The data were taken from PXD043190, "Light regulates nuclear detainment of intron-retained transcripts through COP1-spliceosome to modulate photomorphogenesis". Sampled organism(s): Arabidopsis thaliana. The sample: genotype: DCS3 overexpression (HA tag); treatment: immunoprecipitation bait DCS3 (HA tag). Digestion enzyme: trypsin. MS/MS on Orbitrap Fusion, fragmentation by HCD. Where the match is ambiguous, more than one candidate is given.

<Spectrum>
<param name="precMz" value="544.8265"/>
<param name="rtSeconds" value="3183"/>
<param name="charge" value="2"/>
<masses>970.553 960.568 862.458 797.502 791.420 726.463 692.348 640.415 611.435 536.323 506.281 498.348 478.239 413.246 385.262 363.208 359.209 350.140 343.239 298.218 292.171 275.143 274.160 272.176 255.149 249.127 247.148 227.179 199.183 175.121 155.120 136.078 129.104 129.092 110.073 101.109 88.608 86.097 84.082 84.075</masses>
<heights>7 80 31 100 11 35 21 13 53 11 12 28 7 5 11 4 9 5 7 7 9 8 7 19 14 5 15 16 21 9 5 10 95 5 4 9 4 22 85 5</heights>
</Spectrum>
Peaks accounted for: 175.121 [y(1) +R] | 272.176 [y(2) +P] | 385.262 [y(3) +I] | 498.348 [y(4) +I] | 611.435 [y(5) +I] | 726.463 [y(6) +D] | 797.502 [y(7) +A] | 960.568 [y(8) +Y] | 292.171 [b(2) +KY] | 363.208 [b(3) +A] | 478.239 [b(4) +D] | 255.149 [y(2)-NH3] | 274.160 [b(2)-H2O] | 275.143 [b(2)-NH3] | 101.109 [a(1)] | 536.323 [precursor-NH3 2+] | 199.183 [II-CO internal] | 227.179 [II internal] | 350.140 [YAD internal] | 413.246 [ADII internal] | 84.082 [imm K-NH3] | 86.097 [imm L/I] | 136.078 [imm Y]
Best hit: KYADIIIPR
Est. probability: 0.99
Other candidates: none in contention
Calculated mass: 1087.6390 Da | Intensity explained: 69% | Cleavages seen: 8 of 8 | Measured neutral mass: 1087.638 Da | Order not shown by the fragments: none